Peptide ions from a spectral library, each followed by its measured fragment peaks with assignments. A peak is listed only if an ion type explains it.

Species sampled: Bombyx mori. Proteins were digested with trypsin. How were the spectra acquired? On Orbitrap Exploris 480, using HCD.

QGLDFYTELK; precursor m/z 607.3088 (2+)
129.1023  80 "y1-H2O" | 130.0865  61 "y1-NH3" | 136.0760  83 "imm Y" | 147.1129  100 "y1"
158.0930  14 "a2" | 168.0776  30 "b2-H2O" | 169.0613  21 "b2-NH3" | 186.0883  46 "b2"
231.0985  26 "internal TE" | 235.1086  37 "internal DF-CO" | 260.1969  99 "y2" | 263.1037  17 "internal DF"
265.1193  17 "internal YT" | 281.1624  18 "b3-H2O" | 282.1459  49 "b3-NH3" | 299.1739  16 "b3"
371.2331  24 "y3-H2O" | 389.2416  27 "y3" | 394.1654  31 "internal YTE" | 396.1877  36 "b4-H2O"
397.1723  67 "b4-NH3" | 490.2874  77 "y4" | 543.2549  24 "b5-H2O" | 598.3030  43 "precursor-H2O++"
653.3512  86 "y5" | 706.3142  20 "b6-H2O" | 800.4191  65 "y6" | 915.4529  67 "y7"
936.3958  44 "b8-H2O" | 1028.5383  17 "y8"
Certainty: 99%

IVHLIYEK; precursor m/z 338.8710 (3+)
110.0715  100 "imm H" | 129.1025  90 "y1-H2O" | 130.0866  53 "y1-NH3" | 136.0760  61 "imm Y"
147.1131  75 "y1" | 258.1455  32 "y2-H2O" | 276.1565  32 "y2" | 350.2196  78 "b3"
364.2361  13 "internal HLI" | 401.7275  84 "y6++" | 439.2195  51 "y3" | 451.2626  15 "y7++"
463.3033  19 "b4" | 527.2996  9 "internal HLIY" | 552.3037  31 "y4" | 665.3887  58 "y5"
802.4470  9 "y6"
Certainty: 99%

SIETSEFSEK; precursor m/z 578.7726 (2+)
129.1026  14 "y1-H2O" | 130.0865  6 "y1-NH3" | 147.1131  14 "y1" | 173.1289  100 "a2"
199.0726  3 "internal SE-H2O" | 201.1239  18 "b2" | 217.0814  3 "internal SE" | 258.1468  3 "y2-H2O"
330.1700  2 "b3" | 363.1887  10 "y3" | 447.1750  2 "internal ETSE" | 510.2570  11 "y4"
639.2986  4 "y5" | 726.3313  10 "y6" | 827.3806  16 "y7" | 938.4130  10 "y8-H2O"
956.4234  28 "y8"
Certainty: 99%

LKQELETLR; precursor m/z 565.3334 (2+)
158.0925  4 "y1-NH3" | 175.1194  31 "y1" | 225.1596  4 "b2-NH3" | 242.1869  15 "b2"
288.2037  5 "y2" | 370.2464  10 "b3" | 389.2521  9 "y3" | 435.7410  7 "y7-H2O++"
500.2841  6 "y4-H2O" | 508.7925  21 "y8++" | 518.2960  9 "y4" | 631.3819  20 "y5"
760.4226  37 "y6" | 870.4709  9 "y7-H2O" | 871.4572  21 "y7-NH3" | 888.4813  100 "y7"
1016.5707  5 "y8"
Certainty: 99%

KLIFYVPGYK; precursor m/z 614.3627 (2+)
129.1023  81 "y1-H2O" | 130.0865  22 "y1-NH3" | 136.0760  100 "imm Y" | 147.1131  38 "y1"
464.2514  66 "y4" | 563.3246  7 "y5" | 873.4537  15 "y7" | 986.5374  14 "y8"
Certainty: 99%

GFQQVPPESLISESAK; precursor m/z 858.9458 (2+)
177.1027  11 "a2" | 205.0981  9 "b2" | 257.1249  19 "internal QQ" | 276.1357  4 "internal FQ"
333.1566  15 "b3" | 422.2407  13 "internal QVPP" | 461.2151  13 "b4" | 524.2720  5 "internal PPESL"
532.2930  4 "a5" | 542.2751  4 "b5-H2O" | 543.2592  5 "b5-NH3" | 560.2839  9 "b5"
579.3078  8 "y11++" | 634.3421  4 "y6" | 637.3575  10 "internal PPESLI" | 834.4559  4 "y8"
883.4349  5 "b8" | 1060.5568  10 "y10" | 1139.5961  6 "y11-H2O" | 1140.5781  6 "y11-NH3"
1157.6082  100 "y11"
Certainty: 99%